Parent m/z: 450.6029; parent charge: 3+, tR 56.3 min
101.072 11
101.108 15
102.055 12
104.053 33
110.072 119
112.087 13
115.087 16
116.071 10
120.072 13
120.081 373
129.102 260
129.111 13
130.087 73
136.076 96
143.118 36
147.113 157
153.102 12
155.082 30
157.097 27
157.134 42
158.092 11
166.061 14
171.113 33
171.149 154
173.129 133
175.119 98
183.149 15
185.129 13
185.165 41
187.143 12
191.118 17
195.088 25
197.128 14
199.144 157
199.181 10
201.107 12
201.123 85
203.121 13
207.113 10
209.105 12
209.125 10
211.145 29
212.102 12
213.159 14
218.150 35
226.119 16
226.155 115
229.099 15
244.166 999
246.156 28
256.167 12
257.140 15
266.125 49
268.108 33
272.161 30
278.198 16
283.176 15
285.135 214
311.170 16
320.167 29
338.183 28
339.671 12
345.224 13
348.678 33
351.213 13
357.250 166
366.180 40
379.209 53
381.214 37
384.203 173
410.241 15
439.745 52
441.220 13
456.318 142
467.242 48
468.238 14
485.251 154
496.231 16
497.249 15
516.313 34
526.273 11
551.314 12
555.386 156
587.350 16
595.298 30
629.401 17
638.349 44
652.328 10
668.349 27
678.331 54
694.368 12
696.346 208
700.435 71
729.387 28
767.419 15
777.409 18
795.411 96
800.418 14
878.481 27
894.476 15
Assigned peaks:
* 147.11 = y1
* 244.17 = y2
* 357.25 = y3
* 456.32 = y4
* 555.39 = y5
* 278.20 = y5^2+
* 285.14 = b2
* 384.20 = b3
* 485.25 = b4
* 320.17 = b6^2+
* 696.35 = b7
* 348.68 = b7^2+
* 795.41 = b8
* 894.48 = b9
* 129.10 = y1-H2O
* 130.09 = y1-NH3
* 226.16 = y2-H2O
* 467.24 = b4-H2O
* 678.33 = b7-H2O
* 339.67 = b7-H2O^2+
* 777.41 = b8-H2O
* 257.14 = a2
* 668.35 = a7
* 767.42 = a8
* 155.08 = int(PG)
* 157.10 = int(GV)
* 171.15 = int(VV-CO)
* 173.13 = int(VT-CO)
* 183.15 = int(IP-CO)
* 185.17 = int(VI-CO)
* 199.14 = int(VV)
* 201.12 = int(VT)
* 211.15 = int(IP)
* 212.10 = int(PGG)
* 213.16 = int(VI)
* 256.17 = int(GVV)
* 311.17 = int(PGGV)
* 338.18 = int(HVT)
* 410.24 = int(PGGVV)
* 101.11 = imm K
* 110.07 = imm H
* 120.08 = imm F
Match: FHVTPGGVVVIPK (prob. 0.99)
Modified residues: none | Calculated mass: 1348.7867 Da | Precursor mass error: +0.1 ppm | Intensity explained: 76% | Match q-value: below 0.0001 | From protein: Glucose-1-phosphate adenylyltransferase (glgC, Q1DC47) | Residues: 392-404 | Protein's organism: Myxococcus xanthus | Measured neutral mass: 1348.787 Da | Stretches of unproven order: F1-H2, P5-G6

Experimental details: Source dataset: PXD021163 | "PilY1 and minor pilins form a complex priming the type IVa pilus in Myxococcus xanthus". Organism: Myxococcus xanthus DK 1622. Sample details: strain: DK1622 derivative. The protease here was trypsin. Spectra were acquired on Q Exactive.